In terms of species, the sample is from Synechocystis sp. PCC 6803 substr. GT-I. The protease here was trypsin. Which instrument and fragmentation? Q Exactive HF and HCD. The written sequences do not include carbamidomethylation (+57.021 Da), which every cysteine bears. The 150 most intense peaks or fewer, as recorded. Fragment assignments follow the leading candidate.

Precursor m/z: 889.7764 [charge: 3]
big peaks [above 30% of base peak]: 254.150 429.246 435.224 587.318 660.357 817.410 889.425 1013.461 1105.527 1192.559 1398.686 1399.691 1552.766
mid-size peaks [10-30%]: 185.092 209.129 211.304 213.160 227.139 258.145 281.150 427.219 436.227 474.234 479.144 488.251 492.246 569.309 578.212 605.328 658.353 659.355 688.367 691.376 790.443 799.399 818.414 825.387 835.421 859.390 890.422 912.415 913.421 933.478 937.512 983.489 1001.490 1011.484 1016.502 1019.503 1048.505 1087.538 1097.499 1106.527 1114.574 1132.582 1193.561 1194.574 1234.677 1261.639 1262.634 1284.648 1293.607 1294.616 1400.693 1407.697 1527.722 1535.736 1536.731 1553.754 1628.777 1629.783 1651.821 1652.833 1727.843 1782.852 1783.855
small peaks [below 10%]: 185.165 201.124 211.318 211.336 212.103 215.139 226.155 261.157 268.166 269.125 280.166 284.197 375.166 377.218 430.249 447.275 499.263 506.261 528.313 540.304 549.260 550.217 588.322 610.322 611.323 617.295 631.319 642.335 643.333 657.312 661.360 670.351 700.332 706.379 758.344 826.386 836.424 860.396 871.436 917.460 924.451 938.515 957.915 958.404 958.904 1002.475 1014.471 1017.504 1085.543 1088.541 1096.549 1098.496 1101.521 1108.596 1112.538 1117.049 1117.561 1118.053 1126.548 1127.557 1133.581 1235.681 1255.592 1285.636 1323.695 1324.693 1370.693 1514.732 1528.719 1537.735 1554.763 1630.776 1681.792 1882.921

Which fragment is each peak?
ion	m/z
y2	281.150
y4	435.224
y8	933.478
y9	1048.505
y10	1105.527
y11	1192.559
y12	1293.607
y14	1535.736
b3	258.145
b5	506.261
b6	605.328
b7	706.379
b8	835.421
b10	1019.503
b11	1132.582
b12	1261.639
b21^2	1117.049
b5-H2O	488.251
b6-H2O	587.318
b7-H2O	688.367
b8-H2O	817.410
b10-H2O	1001.490
b11-H2O	1114.574
internal-PGV	254.150
internal-NPG	269.125
internal-VTEP	427.219
internal-DRIN	499.263
internal-PSIEL	540.304
y4 iso1	436.227
b6-H2O iso1	588.322
b8-H2O iso1	818.414
b8 iso1	836.424
y10 iso1	1106.527
b11 iso1	1133.581
y11 iso1	1193.561
y11 iso2	1194.574
b12 iso1	1262.634
y12 iso1	1294.616
y14 iso1	1536.731
y14 iso2	1537.735

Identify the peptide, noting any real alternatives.
LGSFTVTEPSIELTSGDDRINPGVY (0.99)

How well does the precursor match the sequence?
Referenced to the computed m/z of 889.7765, the error is -0.1 ppm.

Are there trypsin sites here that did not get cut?
Missed cleavages: 1; C-terminal to R19.